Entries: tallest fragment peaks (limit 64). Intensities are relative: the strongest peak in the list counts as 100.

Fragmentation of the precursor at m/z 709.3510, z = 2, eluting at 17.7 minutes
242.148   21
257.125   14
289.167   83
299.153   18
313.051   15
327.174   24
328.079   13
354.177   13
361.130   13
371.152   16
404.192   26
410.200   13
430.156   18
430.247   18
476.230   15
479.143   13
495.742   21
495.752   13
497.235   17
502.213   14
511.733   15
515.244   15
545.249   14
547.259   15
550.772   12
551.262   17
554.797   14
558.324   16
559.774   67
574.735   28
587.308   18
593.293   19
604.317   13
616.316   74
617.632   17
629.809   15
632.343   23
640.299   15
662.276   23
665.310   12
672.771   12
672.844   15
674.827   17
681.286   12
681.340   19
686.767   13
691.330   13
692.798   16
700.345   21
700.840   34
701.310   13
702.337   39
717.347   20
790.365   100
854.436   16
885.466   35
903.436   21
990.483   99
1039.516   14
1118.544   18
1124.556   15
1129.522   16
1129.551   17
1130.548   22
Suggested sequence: GEIQSLKEEN[Deamidated]NR (prob. 95%)
Molecular formula: C57H96N18O24 | Calculated mass: 1416.6845 Da | Share of listed intensity explained: 53% | Bonds covered: 9 of 11 | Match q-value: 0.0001 | Protein match: Unconventional myosin-Va (MYO5A, Q9Y4I1)
Peak assignments: 289.17 (y2) | 404.19 (y3) | 662.28 (y5) | 790.37 (y6) | 903.44 (y7) | 990.48 (y8) | 495.74 (y8++) | 1118.54 (y9) | 559.77 (y9++) | 616.32 (y10++) | 515.24 (b5) | 885.47 (b8) | 1129.55 (b10) | 550.77 (y9-H2O++) | 551.26 (y9-NH3++) | 410.20 (b4-H2O) | 497.24 (b5-H2O) | 700.35 (precursor-H2O++) | 700.84 (precursor-NH3++) | 242.15 (int(IQ)) | 502.21 (int(KEEN[Deamidated])) | 1130.55 (b10 isotope)

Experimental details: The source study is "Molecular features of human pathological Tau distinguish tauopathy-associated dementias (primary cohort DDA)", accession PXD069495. The sample was taken from Homo sapiens. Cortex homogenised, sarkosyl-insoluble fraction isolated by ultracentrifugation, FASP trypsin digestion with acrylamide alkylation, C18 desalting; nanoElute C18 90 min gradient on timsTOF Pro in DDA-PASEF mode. Sample details: material: cerebral cortex; clinical group: chronic traumatic encephalopathy; extract: sarkosyl-insoluble fraction. The peptides come from proteins digested with trypsin. The data come from timsTOF Pro.